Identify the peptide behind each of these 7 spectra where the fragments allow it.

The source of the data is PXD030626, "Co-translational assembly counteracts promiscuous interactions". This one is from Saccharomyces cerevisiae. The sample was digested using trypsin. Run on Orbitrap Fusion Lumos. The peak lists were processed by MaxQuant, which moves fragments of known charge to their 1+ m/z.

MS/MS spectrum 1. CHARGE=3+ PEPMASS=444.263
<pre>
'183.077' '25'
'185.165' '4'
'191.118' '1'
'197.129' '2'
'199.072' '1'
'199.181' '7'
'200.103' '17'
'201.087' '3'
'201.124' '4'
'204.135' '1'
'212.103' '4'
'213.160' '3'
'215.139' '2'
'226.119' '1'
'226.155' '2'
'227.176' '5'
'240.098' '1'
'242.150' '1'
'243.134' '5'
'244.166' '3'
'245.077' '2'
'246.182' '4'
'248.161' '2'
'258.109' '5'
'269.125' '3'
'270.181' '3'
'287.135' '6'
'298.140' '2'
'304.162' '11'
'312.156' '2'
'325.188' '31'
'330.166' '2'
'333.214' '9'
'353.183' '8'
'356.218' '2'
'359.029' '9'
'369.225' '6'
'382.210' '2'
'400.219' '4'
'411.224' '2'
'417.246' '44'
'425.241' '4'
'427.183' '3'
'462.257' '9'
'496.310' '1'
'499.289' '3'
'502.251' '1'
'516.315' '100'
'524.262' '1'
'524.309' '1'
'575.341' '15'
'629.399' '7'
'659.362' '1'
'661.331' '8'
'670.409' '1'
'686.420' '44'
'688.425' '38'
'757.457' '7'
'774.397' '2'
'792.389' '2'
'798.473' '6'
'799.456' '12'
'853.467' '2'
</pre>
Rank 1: none found

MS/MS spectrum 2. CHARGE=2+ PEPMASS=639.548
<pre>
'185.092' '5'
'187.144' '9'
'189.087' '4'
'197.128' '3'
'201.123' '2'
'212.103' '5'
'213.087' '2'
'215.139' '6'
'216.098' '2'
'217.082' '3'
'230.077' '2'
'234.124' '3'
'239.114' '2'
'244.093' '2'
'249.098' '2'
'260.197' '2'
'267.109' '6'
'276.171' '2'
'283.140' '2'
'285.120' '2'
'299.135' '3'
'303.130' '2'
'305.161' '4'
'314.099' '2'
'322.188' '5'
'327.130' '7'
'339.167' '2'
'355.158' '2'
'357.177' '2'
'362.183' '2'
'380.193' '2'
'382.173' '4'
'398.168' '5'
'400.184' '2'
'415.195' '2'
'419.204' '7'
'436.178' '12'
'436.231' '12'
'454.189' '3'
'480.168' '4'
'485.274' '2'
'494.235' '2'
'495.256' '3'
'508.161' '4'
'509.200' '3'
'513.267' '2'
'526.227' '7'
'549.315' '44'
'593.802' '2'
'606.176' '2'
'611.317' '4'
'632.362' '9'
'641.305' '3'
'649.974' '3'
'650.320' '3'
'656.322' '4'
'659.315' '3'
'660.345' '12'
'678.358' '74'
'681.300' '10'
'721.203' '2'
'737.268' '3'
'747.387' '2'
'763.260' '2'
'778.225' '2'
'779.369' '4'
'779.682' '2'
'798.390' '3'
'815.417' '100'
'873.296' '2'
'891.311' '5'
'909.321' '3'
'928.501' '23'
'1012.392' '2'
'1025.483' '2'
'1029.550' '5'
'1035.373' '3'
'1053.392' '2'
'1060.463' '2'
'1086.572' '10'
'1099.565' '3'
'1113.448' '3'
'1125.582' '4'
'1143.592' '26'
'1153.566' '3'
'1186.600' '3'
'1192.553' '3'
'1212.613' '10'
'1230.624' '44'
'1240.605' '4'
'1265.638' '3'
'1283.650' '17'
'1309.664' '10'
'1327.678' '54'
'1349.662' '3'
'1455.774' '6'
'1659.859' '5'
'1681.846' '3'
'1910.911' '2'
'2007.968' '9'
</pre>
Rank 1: not identified

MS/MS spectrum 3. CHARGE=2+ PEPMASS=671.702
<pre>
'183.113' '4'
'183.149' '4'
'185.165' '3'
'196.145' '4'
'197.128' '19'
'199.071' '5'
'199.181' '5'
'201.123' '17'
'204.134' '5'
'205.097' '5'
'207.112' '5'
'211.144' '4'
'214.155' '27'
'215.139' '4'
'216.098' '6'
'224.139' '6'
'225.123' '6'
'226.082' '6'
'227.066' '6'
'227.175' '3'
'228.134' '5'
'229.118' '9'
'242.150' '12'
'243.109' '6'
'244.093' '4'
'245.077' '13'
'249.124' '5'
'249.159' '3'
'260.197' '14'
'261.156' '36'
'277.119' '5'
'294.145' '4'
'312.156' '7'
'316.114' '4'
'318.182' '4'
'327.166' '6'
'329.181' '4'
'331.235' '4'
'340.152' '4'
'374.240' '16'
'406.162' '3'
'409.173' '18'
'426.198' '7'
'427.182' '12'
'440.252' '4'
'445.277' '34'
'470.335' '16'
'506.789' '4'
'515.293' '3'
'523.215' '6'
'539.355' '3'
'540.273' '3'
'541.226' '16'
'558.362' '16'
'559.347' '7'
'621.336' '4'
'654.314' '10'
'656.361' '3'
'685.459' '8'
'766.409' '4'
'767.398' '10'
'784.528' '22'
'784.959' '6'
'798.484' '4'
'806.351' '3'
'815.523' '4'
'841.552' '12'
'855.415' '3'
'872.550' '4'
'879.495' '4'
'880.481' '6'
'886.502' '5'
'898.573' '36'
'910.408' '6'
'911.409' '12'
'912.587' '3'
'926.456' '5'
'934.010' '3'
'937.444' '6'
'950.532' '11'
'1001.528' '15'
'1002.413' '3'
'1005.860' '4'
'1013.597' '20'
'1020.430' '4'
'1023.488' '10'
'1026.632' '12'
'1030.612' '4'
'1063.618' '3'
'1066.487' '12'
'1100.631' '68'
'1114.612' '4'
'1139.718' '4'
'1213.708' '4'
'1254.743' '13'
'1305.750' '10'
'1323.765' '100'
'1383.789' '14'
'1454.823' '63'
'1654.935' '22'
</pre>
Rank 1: no peptide assigned

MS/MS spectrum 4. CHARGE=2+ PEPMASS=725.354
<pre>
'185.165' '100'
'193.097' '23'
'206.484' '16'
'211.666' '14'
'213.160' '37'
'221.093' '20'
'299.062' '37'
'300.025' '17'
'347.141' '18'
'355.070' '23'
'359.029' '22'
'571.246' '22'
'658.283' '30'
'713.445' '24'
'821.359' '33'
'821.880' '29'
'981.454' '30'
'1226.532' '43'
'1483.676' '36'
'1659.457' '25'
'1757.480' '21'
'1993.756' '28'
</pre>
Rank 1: no reliable match

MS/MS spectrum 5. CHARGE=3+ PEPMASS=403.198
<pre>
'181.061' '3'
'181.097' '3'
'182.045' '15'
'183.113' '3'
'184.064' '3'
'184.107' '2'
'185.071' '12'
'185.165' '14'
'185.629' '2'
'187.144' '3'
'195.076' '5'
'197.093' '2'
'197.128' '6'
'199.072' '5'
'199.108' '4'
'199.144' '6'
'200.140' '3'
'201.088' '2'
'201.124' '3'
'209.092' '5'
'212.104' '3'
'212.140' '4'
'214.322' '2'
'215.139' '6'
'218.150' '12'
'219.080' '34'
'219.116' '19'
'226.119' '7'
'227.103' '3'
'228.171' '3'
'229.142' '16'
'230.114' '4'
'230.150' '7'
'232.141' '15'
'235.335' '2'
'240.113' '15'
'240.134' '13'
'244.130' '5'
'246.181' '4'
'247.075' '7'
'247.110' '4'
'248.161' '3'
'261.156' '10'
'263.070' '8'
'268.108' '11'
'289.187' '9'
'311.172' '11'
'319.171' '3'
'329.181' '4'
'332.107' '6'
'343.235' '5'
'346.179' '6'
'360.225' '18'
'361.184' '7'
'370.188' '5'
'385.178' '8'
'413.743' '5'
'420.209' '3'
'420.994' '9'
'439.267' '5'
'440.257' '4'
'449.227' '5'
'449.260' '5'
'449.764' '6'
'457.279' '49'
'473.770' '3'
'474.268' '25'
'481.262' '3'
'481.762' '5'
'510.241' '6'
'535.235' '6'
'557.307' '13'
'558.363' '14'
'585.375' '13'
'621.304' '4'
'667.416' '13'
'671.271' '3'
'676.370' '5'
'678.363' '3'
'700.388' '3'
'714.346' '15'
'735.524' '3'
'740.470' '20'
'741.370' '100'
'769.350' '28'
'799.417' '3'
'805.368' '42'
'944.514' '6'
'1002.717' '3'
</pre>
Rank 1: DMAGTM[+15.9949]KPAAAK
Match confidence: 95%
Lower-ranked matches: DM[+15.9949]AGTMKPAAAK, probability 5%
Positional isomers that this scan does not fully resolve.
Matched intensity: 25% | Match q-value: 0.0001
Matched peaks for the leading candidate: 457.279 (y5); 219.080 (a2); 360.225 (y4); 229.142 (y5(2+)); 240.134 (internal PAA); 585.375 (y6); 218.150 (y2); 311.172 (internal PAAA); 289.187 (y3); 247.075 (b2); 449.764 (y10-64(2+)+i); 449.260 (y10-64(2+)); 230.114 (internal AGT); 200.140 (y2-18); 201.124 (y2-17); 481.262 (y10(2+)); 212.104 (internal AGT-18)

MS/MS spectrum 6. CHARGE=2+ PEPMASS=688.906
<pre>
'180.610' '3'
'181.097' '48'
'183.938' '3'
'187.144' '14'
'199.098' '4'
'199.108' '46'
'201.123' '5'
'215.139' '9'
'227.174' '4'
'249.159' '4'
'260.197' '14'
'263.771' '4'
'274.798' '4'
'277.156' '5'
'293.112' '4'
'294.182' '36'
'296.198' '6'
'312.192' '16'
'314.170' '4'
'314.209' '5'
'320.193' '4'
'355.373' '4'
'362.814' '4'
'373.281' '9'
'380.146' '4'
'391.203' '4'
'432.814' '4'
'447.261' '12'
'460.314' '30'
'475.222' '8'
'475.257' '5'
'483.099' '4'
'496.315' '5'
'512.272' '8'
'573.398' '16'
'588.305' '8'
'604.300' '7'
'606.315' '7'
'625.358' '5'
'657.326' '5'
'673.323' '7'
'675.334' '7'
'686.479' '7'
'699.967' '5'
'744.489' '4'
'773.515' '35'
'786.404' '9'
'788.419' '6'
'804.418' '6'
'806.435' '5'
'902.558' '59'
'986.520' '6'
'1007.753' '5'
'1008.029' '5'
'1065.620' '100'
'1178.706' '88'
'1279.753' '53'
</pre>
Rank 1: unidentified

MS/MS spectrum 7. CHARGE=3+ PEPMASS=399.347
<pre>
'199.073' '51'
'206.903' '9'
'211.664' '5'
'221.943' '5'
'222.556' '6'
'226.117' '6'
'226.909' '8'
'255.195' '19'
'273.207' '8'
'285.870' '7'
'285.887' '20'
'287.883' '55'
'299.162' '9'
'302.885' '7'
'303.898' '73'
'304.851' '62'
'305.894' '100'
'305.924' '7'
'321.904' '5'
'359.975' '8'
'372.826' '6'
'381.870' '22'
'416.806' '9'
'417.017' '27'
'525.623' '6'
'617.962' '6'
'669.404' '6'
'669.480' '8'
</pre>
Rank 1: no confident match